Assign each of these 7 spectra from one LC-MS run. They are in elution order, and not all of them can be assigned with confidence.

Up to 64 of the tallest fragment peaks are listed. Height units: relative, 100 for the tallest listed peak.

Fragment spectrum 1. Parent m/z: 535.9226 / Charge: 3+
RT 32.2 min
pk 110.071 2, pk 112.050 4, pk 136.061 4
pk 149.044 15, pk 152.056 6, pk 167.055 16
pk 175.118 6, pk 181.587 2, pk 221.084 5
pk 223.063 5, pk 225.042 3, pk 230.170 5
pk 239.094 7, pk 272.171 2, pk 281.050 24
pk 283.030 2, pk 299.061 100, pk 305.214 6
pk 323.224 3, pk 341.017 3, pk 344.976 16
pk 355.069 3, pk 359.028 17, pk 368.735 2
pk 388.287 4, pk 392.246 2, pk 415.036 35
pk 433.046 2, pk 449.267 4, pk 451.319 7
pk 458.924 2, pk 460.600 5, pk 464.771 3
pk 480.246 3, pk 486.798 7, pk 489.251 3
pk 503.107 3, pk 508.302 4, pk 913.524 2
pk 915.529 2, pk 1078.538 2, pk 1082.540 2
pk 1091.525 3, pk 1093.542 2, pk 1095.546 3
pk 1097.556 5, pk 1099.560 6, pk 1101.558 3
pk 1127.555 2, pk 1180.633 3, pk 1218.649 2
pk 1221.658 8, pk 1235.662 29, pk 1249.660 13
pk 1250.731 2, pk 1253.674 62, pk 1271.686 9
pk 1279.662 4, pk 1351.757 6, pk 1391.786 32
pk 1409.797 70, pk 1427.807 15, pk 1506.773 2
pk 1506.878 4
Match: (tmtpro)-SGS(ph)SS(ph)ERK(tmtpro) (0.30); (tmtpro)-SGS(ph)S(ph)SERK(tmtpro) (0.30); (tmtpro)-SGSS(ph)S(ph)ERK(tmtpro) (0.25)
The fragments leave the site open.
Peak annotations (best match):
pk 110.071 2 [unknown], pk 112.050 4 [unknown], pk 136.061 4 [unknown]
pk 149.044 15 [unknown], pk 152.056 6 [unknown], pk 167.055 16 [unknown]
pk 175.118 6 [unknown], pk 181.587 2 [unknown], pk 221.084 5 [unknown]
pk 223.063 5 [unknown], pk 225.042 3 [unknown], pk 230.170 5 [unknown]
pk 239.094 7 [unknown], pk 272.171 2 [unknown], pk 281.050 24 [unknown]
pk 283.030 2 [unknown], pk 299.061 100 [unknown], pk 305.214 6 [cleaved tag]
pk 323.224 3 [unknown], pk 341.017 3 [unknown], pk 344.976 16 [unknown]
pk 355.069 3 [unknown], pk 359.028 17 [unknown], pk 368.735 2 [y3^2+]
pk 388.287 4 [unknown], pk 392.246 2 [b1], pk 415.036 35 [unknown]
pk 433.046 2 [unknown], pk 449.267 4 [b2], pk 451.319 7 [y1]
pk 458.924 2 [unknown], pk 460.600 5 [unknown], pk 464.771 3 [unknown]
pk 480.246 3 [unknown], pk 486.798 7 [unknown], pk 489.251 3 [unknown]
pk 503.107 3 [unknown], pk 508.302 4 [unknown], pk 913.524 2 [unknown]
pk 915.529 2 [unknown], pk 1078.538 2 [unknown], pk 1082.540 2 [unknown]
pk 1091.525 3 [unknown], pk 1093.542 2 [unknown], pk 1095.546 3 [unknown]
pk 1097.556 5 [unknown], pk 1099.560 6 [unknown], pk 1101.558 3 [unknown]
pk 1127.555 2 [unknown], pk 1180.633 3 [unknown], pk 1218.649 2 [unknown]
pk 1221.658 8 [unknown], pk 1235.662 29 [unknown], pk 1249.660 13 [unknown]
pk 1250.731 2 [unknown], pk 1253.674 62 [unknown], pk 1271.686 9 [unknown]
pk 1279.662 4 [unknown], pk 1351.757 6 [unknown], pk 1391.786 32 [unknown]
pk 1409.797 70 [unknown], pk 1427.807 15 [unknown], pk 1506.773 2 [unknown]
pk 1506.878 4 [unknown]

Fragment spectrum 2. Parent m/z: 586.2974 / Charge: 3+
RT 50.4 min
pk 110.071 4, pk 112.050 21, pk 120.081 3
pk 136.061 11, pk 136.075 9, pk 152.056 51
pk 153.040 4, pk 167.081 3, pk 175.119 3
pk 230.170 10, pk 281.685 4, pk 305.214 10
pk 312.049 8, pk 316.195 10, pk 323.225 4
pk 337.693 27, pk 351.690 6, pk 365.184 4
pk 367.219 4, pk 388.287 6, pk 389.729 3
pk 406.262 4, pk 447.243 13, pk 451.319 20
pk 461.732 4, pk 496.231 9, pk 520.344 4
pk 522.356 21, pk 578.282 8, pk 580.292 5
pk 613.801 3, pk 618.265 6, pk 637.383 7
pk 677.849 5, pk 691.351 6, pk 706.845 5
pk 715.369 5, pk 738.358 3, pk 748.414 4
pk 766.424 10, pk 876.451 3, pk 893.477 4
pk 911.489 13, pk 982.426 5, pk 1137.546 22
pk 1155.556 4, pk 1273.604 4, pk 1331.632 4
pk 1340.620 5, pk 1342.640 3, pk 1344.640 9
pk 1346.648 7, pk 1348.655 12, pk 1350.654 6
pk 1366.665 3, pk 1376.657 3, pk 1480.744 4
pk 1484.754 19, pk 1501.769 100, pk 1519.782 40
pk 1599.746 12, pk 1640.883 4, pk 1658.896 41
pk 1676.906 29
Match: (tmtpro)-TRS(ph)FDEDAK(tmtpro) (0.99)
Peak annotations:
pk 110.071 4 [unknown], pk 112.050 21 [unknown], pk 120.081 3 [F immonium]
pk 136.061 11 [unknown], pk 136.075 9 [unknown], pk 152.056 51 [unknown]
pk 153.040 4 [unknown], pk 167.081 3 [unknown], pk 175.119 3 [unknown]
pk 230.170 10 [unknown], pk 281.685 4 [b2^2+], pk 305.214 10 [cleaved tag]
pk 312.049 8 [unknown], pk 316.195 10 [b3-H3PO4^2+], pk 323.225 4 [unknown]
pk 337.693 27 [unknown], pk 351.690 6 [unknown], pk 365.184 4 [b3^2+]
pk 367.219 4 [unknown], pk 388.287 6 [unknown], pk 389.729 3 [b4-H3PO4^2+]
pk 406.262 4 [b1], pk 447.243 13 [b5-H3PO4^2+], pk 451.319 20 [y1]
pk 461.732 4 [unknown], pk 496.231 9 [b5^2+], pk 520.344 4 [unknown]
pk 522.356 21 [y2], pk 578.282 8 [unknown], pk 580.292 5 [precursor-H2O^3+]
pk 613.801 3 [unknown], pk 618.265 6 [b7^2+], pk 637.383 7 [y3]
pk 677.849 5 [unknown], pk 691.351 6 [unknown], pk 706.845 5 [unknown]
pk 715.369 5 [unknown], pk 738.358 3 [unknown], pk 748.414 4 [y4-H2O]
pk 766.424 10 [y4], pk 876.451 3 [unknown], pk 893.477 4 [b5-H3PO4]
pk 911.489 13 [unknown], pk 982.426 5 [unknown], pk 1137.546 22 [b7-H3PO4]
pk 1155.556 4 [unknown], pk 1273.604 4 [unknown], pk 1331.632 4 [unknown]
pk 1340.620 5 [unknown], pk 1342.640 3 [unknown], pk 1344.640 9 [unknown]
pk 1346.648 7 [unknown], pk 1348.655 12 [unknown], pk 1350.654 6 [unknown]
pk 1366.665 3 [unknown], pk 1376.657 3 [unknown], pk 1480.744 4 [unknown]
pk 1484.754 19 [unknown], pk 1501.769 100 [unknown], pk 1519.782 40 [unknown]
pk 1599.746 12 [unknown], pk 1640.883 4 [unknown], pk 1658.896 41 [unknown]
pk 1676.906 29 [unknown]

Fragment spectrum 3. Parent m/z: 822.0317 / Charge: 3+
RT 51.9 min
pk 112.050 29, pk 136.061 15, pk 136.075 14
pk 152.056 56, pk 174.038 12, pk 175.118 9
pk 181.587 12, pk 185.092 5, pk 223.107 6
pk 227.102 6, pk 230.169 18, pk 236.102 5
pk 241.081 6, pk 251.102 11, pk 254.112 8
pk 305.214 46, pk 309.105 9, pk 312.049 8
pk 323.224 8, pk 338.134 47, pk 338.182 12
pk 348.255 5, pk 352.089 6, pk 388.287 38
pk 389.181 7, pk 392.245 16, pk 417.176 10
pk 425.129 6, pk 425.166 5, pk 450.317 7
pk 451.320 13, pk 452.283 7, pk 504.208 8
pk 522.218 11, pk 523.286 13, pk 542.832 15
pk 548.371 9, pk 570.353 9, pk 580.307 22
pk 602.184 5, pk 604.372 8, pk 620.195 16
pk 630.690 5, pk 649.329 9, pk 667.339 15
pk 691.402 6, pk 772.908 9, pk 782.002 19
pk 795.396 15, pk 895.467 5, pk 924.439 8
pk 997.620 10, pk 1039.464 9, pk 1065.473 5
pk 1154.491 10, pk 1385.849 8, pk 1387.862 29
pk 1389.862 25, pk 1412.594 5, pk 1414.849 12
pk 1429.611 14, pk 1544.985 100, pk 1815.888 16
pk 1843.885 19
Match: (tmtpro)-SMGSQEDDSGNK(tmtpro)PSS(ph)YS (0.60); (tmtpro)-SMGSQEDDSGNK(tmtpro)PS(ph)SYS (0.20); (tmtpro)-SMGSQEDDSGNK(tmtpro)PSSYS(ph) (0.15)
The fragments leave the site open.
Peak annotations (best match):
pk 112.050 29 [unknown], pk 136.061 15 [unknown], pk 136.075 14 [Y immonium]
pk 152.056 56 [unknown], pk 174.038 12 [unknown], pk 175.118 9 [unknown]
pk 181.587 12 [unknown], pk 185.092 5 [unknown], pk 223.107 6 [unknown]
pk 227.102 6 [unknown], pk 230.169 18 [unknown], pk 236.102 5 [unknown]
pk 241.081 6 [unknown], pk 251.102 11 [y2-H2O], pk 254.112 8 [unknown]
pk 305.214 46 [cleaved tag], pk 309.105 9 [unknown], pk 312.049 8 [unknown]
pk 323.224 8 [unknown], pk 338.134 47 [y3-H3PO4], pk 338.182 12 [unknown]
pk 348.255 5 [unknown], pk 352.089 6 [int. PSS(ph)], pk 388.287 38 [unknown]
pk 389.181 7 [unknown], pk 392.245 16 [b1], pk 417.176 10 [unknown]
pk 425.129 6 [unknown], pk 425.166 5 [y4-H3PO4], pk 450.317 7 [unknown]
pk 451.320 13 [unknown], pk 452.283 7 [unknown], pk 504.208 8 [unknown]
pk 522.218 11 [y5-H3PO4], pk 523.286 13 [b2], pk 542.832 15 [unknown]
pk 548.371 9 [unknown], pk 570.353 9 [unknown], pk 580.307 22 [b3]
pk 602.184 5 [y5-H2O], pk 604.372 8 [int. GNK(tmtpro)], pk 620.195 16 [y5]
pk 630.690 5 [unknown], pk 649.329 9 [b4-H2O], pk 667.339 15 [b4]
pk 691.402 6 [int. SGNK(tmtpro)], pk 772.908 9 [unknown], pk 782.002 19 [unknown]
pk 795.396 15 [b5], pk 895.467 5 [unknown], pk 924.439 8 [b6]
pk 997.620 10 [unknown], pk 1039.464 9 [b7], pk 1065.473 5 [unknown]
pk 1154.491 10 [b8], pk 1385.849 8 [unknown], pk 1387.862 29 [unknown]
pk 1389.862 25 [unknown], pk 1412.594 5 [b11], pk 1414.849 12 [unknown]
pk 1429.611 14 [unknown], pk 1544.985 100 [unknown], pk 1815.888 16 [unknown]
pk 1843.885 19 [unknown]

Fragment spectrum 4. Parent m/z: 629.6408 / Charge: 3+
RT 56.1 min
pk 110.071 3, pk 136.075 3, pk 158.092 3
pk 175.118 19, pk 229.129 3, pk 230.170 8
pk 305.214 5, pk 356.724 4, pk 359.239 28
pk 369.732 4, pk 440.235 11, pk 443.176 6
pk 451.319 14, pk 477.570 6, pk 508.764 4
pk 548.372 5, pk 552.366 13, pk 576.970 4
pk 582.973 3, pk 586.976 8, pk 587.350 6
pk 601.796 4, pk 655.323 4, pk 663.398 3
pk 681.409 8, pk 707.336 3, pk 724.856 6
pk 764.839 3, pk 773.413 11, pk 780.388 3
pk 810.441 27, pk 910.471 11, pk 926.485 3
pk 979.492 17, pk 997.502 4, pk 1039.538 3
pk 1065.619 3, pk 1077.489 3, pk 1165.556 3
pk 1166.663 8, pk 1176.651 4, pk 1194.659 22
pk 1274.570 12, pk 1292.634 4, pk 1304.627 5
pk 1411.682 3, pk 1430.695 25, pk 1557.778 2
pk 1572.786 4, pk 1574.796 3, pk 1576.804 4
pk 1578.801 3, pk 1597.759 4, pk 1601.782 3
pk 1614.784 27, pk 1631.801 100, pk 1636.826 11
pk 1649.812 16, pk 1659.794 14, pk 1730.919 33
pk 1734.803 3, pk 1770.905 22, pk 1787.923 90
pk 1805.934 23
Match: (tmtpro)-YRADS(ph)HGELDLAR (0.99)
Peak annotations:
pk 110.071 3 [H immonium], pk 136.075 3 [Y immonium], pk 158.092 3 [y1-NH3]
pk 175.118 19 [y1], pk 229.129 3 [y2-NH3], pk 230.170 8 [unknown]
pk 305.214 5 [cleaved tag], pk 356.724 4 [unknown], pk 359.239 28 [y3]
pk 369.732 4 [unknown], pk 440.235 11 [b5-H3PO4^2+], pk 443.176 6 [unknown]
pk 451.319 14 [unknown], pk 477.570 6 [unknown], pk 508.764 4 [b6-H3PO4^2+]
pk 548.372 5 [unknown], pk 552.366 13 [unknown], pk 576.970 4 [unknown]
pk 582.973 3 [unknown], pk 586.976 8 [unknown], pk 587.350 6 [y5]
pk 601.796 4 [b8-H3PO4^2+], pk 655.323 4 [unknown], pk 663.398 3 [unknown]
pk 681.409 8 [unknown], pk 707.336 3 [unknown], pk 724.856 6 [unknown]
pk 764.839 3 [b10^2+], pk 773.413 11 [y7], pk 780.388 3 [unknown]
pk 810.441 27 [b4], pk 910.471 11 [y8], pk 926.485 3 [unknown]
pk 979.492 17 [y9-H3PO4], pk 997.502 4 [unknown], pk 1039.538 3 [unknown]
pk 1065.619 3 [unknown], pk 1077.489 3 [unknown], pk 1165.556 3 [y11-H3PO4]
pk 1166.663 8 [unknown], pk 1176.651 4 [unknown], pk 1194.659 22 [unknown]
pk 1274.570 12 [unknown], pk 1292.634 4 [unknown], pk 1304.627 5 [unknown]
pk 1411.682 3 [unknown], pk 1430.695 25 [b10-H3PO4], pk 1557.778 2 [unknown]
pk 1572.786 4 [unknown], pk 1574.796 3 [unknown], pk 1576.804 4 [unknown]
pk 1578.801 3 [unknown], pk 1597.759 4 [unknown], pk 1601.782 3 [unknown]
pk 1614.784 27 [unknown], pk 1631.801 100 [unknown], pk 1636.826 11 [unknown]
pk 1649.812 16 [unknown], pk 1659.794 14 [unknown], pk 1730.919 33 [unknown]
pk 1734.803 3 [unknown], pk 1770.905 22 [unknown], pk 1787.923 90 [unknown]
pk 1805.934 23 [unknown]

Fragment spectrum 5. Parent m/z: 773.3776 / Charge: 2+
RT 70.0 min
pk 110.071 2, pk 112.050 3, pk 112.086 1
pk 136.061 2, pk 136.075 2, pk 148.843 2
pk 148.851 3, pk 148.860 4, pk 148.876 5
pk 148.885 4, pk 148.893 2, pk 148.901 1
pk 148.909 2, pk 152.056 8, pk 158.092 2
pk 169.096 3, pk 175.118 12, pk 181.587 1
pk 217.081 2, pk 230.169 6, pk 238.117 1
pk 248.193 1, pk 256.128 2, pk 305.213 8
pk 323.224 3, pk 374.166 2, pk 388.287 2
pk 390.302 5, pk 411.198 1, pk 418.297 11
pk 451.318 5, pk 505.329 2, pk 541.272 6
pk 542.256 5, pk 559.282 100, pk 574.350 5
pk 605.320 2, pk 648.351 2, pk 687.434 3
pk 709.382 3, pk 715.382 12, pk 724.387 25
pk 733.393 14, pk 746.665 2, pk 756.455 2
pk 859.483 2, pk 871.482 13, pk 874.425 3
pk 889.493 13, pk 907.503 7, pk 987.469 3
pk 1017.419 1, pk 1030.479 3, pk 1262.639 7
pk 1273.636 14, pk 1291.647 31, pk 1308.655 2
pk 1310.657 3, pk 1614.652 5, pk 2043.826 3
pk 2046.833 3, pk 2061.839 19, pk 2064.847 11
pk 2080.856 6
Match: (tmtpro)-LSS(ph)LSDPASER (0.98)
Peak annotations:
pk 110.071 2 [unknown], pk 112.050 3 [unknown], pk 112.086 1 [R-NH3 immonium]
pk 136.061 2 [unknown], pk 136.075 2 [unknown], pk 148.843 2 [unknown]
pk 148.851 3 [unknown], pk 148.860 4 [unknown], pk 148.876 5 [unknown]
pk 148.885 4 [unknown], pk 148.893 2 [unknown], pk 148.901 1 [unknown]
pk 148.909 2 [unknown], pk 152.056 8 [unknown], pk 158.092 2 [y1-NH3]
pk 169.096 3 [int. PA], pk 175.118 12 [y1], pk 181.587 1 [unknown]
pk 217.081 2 [int. SE], pk 230.169 6 [unknown], pk 238.117 1 [int. PAS-H2O]
pk 248.193 1 [unknown], pk 256.128 2 [int. PAS], pk 305.213 8 [cleaved tag]
pk 323.224 3 [unknown], pk 374.166 2 [y3-NH3], pk 388.287 2 [unknown]
pk 390.302 5 [a1], pk 411.198 1 [unknown], pk 418.297 11 [b1]
pk 451.318 5 [unknown], pk 505.329 2 [b2], pk 541.272 6 [y5-H2O]
pk 542.256 5 [y5-NH3], pk 559.282 100 [y5], pk 574.350 5 [b3-H3PO4]
pk 605.320 2 [unknown], pk 648.351 2 [unknown], pk 687.434 3 [b4-H3PO4]
pk 709.382 3 [unknown], pk 715.382 12 [unknown], pk 724.387 25 [precursor-H3PO4^2+]
pk 733.393 14 [unknown], pk 746.665 2 [unknown], pk 756.455 2 [unknown]
pk 859.483 2 [unknown], pk 871.482 13 [unknown], pk 874.425 3 [y8]
pk 889.493 13 [b6-H3PO4], pk 907.503 7 [unknown], pk 987.469 3 [b6]
pk 1017.419 1 [unknown], pk 1030.479 3 [y10-H3PO4], pk 1262.639 7 [unknown]
pk 1273.636 14 [unknown], pk 1291.647 31 [unknown], pk 1308.655 2 [unknown]
pk 1310.657 3 [unknown], pk 1614.652 5 [unknown], pk 2043.826 3 [unknown]
pk 2046.833 3 [unknown], pk 2061.839 19 [unknown], pk 2064.847 11 [unknown]
pk 2080.856 6 [unknown]

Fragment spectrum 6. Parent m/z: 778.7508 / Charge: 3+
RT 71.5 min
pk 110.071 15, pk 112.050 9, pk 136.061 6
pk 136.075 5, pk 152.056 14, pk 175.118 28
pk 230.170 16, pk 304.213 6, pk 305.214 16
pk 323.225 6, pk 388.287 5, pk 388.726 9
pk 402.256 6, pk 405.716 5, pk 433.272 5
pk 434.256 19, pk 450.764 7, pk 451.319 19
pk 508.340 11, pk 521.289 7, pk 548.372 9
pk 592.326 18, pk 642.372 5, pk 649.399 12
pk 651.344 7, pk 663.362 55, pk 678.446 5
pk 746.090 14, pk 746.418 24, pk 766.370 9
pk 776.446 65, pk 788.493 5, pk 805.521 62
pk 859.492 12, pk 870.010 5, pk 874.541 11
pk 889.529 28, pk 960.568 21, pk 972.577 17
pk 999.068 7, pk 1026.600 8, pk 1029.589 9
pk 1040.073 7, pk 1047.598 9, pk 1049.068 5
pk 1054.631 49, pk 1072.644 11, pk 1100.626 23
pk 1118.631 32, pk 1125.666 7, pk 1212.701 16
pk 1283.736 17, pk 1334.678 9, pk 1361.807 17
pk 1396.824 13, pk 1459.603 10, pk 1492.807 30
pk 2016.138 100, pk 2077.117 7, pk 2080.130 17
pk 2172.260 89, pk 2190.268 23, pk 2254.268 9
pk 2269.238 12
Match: (tmtpro)-ESAALLASAPM(ox)S(ph)PTK(tmtpro)R (0.99)
Peak annotations:
pk 110.071 15 [unknown], pk 112.050 9 [unknown], pk 136.061 6 [unknown]
pk 136.075 5 [unknown], pk 152.056 14 [unknown], pk 175.118 28 [y1]
pk 230.170 16 [unknown], pk 304.213 6 [y2^2+], pk 305.214 16 [cleaved tag]
pk 323.225 6 [unknown], pk 388.287 5 [unknown], pk 388.726 9 [unknown]
pk 402.256 6 [unknown], pk 405.716 5 [unknown], pk 433.272 5 [unknown]
pk 434.256 19 [b1], pk 450.764 7 [unknown], pk 451.319 19 [unknown]
pk 508.340 11 [unknown], pk 521.289 7 [b2], pk 548.372 9 [unknown]
pk 592.326 18 [b3], pk 642.372 5 [unknown], pk 649.399 12 [unknown]
pk 651.344 7 [unknown], pk 663.362 55 [b4], pk 678.446 5 [unknown]
pk 746.090 14 [precursor-H3PO4^3+], pk 746.418 24 [unknown], pk 766.370 9 [unknown]
pk 776.446 65 [b5], pk 788.493 5 [y4-NH3], pk 805.521 62 [y4]
pk 859.492 12 [unknown], pk 870.010 5 [unknown], pk 874.541 11 [y5-H3PO4]
pk 889.529 28 [b6], pk 960.568 21 [b7], pk 972.577 17 [unknown]
pk 999.068 7 [unknown], pk 1026.600 8 [unknown], pk 1029.589 9 [b8-H2O]
pk 1040.073 7 [unknown], pk 1047.598 9 [b8], pk 1049.068 5 [unknown]
pk 1054.631 49 [unknown], pk 1072.644 11 [unknown], pk 1100.626 23 [b9-H2O]
pk 1118.631 32 [b9], pk 1125.666 7 [unknown], pk 1212.701 16 [unknown]
pk 1283.736 17 [unknown], pk 1334.678 9 [unknown], pk 1361.807 17 [unknown]
pk 1396.824 13 [unknown], pk 1459.603 10 [unknown], pk 1492.807 30 [unknown]
pk 2016.138 100 [unknown], pk 2077.117 7 [unknown], pk 2080.130 17 [unknown]
pk 2172.260 89 [unknown], pk 2190.268 23 [unknown], pk 2254.268 9 [unknown]
pk 2269.238 12 [unknown]

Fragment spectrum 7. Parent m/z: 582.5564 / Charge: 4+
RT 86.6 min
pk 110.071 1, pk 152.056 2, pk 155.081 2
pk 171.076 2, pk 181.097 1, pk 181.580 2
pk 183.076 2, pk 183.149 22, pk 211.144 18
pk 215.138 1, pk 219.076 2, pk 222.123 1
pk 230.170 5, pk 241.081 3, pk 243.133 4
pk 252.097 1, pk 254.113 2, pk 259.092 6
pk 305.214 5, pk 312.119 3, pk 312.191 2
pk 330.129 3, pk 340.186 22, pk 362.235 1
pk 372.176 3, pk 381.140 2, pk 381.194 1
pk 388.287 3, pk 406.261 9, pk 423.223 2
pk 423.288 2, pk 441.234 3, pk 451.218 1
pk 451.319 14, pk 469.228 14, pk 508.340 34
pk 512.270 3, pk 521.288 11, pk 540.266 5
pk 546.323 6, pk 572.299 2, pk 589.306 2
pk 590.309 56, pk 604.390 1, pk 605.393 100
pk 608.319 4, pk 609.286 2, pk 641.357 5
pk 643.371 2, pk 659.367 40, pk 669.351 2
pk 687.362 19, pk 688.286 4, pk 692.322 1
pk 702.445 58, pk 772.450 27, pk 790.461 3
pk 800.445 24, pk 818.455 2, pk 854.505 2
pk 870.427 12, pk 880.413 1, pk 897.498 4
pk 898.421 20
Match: (tmtpro)-TDS(ph)PLPLEEASTPPGK(tmtpro) (0.99)
Peak annotations:
pk 110.071 1 [unknown], pk 152.056 2 [unknown], pk 155.081 2 [int. PG]
pk 171.076 2 [unknown], pk 181.097 1 [unknown], pk 181.580 2 [unknown]
pk 183.076 2 [unknown], pk 183.149 22 [int. PL-CO], pk 211.144 18 [int. PL]
pk 215.138 1 [int. LE-CO], pk 219.076 2 [unknown], pk 222.123 1 [unknown]
pk 230.170 5 [unknown], pk 241.081 3 [int. EE-H2O], pk 243.133 4 [int. LE]
pk 252.097 1 [unknown], pk 254.113 2 [unknown], pk 259.092 6 [int. EE]
pk 305.214 5 [cleaved tag], pk 312.119 3 [int. EEA-H2O], pk 312.191 2 [unknown]
pk 330.129 3 [int. EEA], pk 340.186 22 [int. PLE], pk 362.235 1 [unknown]
pk 372.176 3 [int. LEE], pk 381.140 2 [unknown], pk 381.194 1 [unknown]
pk 388.287 3 [unknown], pk 406.261 9 [b1], pk 423.223 2 [unknown]
pk 423.288 2 [unknown], pk 441.234 3 [unknown], pk 451.218 1 [unknown]
pk 451.319 14 [y1], pk 469.228 14 [int. PLEE], pk 508.340 34 [y2]
pk 512.270 3 [unknown], pk 521.288 11 [b2], pk 540.266 5 [int. PLEEA]
pk 546.323 6 [unknown], pk 572.299 2 [unknown], pk 589.306 2 [unknown]
pk 590.309 56 [b3-H3PO4], pk 604.390 1 [unknown], pk 605.393 100 [y3]
pk 608.319 4 [unknown], pk 609.286 2 [unknown], pk 641.357 5 [unknown]
pk 643.371 2 [unknown], pk 659.367 40 [unknown], pk 669.351 2 [unknown]
pk 687.362 19 [b4-H3PO4], pk 688.286 4 [b3], pk 692.322 1 [unknown]
pk 702.445 58 [y4], pk 772.450 27 [unknown], pk 790.461 3 [unknown]
pk 800.445 24 [b5-H3PO4], pk 818.455 2 [unknown], pk 854.505 2 [unknown]
pk 870.427 12 [a5], pk 880.413 1 [b5-H2O], pk 897.498 4 [b6-H3PO4]
pk 898.421 20 [b5]

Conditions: Sample source (organism): Mus musculus. Protease used: trypsin. Instrument of acquisition: Orbitrap Fusion Lumos.